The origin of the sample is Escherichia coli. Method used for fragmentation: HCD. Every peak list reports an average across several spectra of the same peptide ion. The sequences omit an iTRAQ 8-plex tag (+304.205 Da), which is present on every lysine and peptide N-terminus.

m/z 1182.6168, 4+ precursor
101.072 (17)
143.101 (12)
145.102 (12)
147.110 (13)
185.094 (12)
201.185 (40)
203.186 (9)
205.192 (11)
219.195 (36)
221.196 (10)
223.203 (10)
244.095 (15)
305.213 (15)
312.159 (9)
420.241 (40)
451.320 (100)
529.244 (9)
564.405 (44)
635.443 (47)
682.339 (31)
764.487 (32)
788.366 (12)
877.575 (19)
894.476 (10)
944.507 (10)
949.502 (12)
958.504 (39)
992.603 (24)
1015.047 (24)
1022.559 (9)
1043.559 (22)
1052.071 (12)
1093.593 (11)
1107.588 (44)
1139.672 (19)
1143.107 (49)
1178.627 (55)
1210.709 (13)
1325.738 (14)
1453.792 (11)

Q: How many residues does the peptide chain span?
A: 39 residues in total.

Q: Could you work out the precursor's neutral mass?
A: M = (m/z − 1.00728) × 4 = 4726.438 Da.

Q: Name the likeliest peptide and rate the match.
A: DFDAIRPVFFSTSQLGQAAPSFGGTTGTLQDAFDLEALK
Est. probability: 0.99
Close rivals: none in contention

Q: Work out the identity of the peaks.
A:
imm. Q 101.072
internal-PS 185.094
internal-QD 244.095
tag ion 305.213
b1 420.241
y1 451.320
y2 564.405
y3 635.443
b3 682.339
y4 764.487
y5 877.575
b13++ 894.476
b14-H2O++ 949.502
b14++ 958.504
y6 992.603
b15++ 1015.047
b6 1022.559
b16++ 1043.559
b17++ 1107.588
y7 1139.672
b18++ 1143.107
b19++ 1178.627
y8 1210.709
y9 1325.738
y10 1453.792

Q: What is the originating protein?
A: Aspartate-semialdehyde dehydrogenase (asd, P0A9Q9), residues 26 to 64.

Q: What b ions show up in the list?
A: b1, b3, b6, b13, b14, b15, b16, b17, b18 and b19.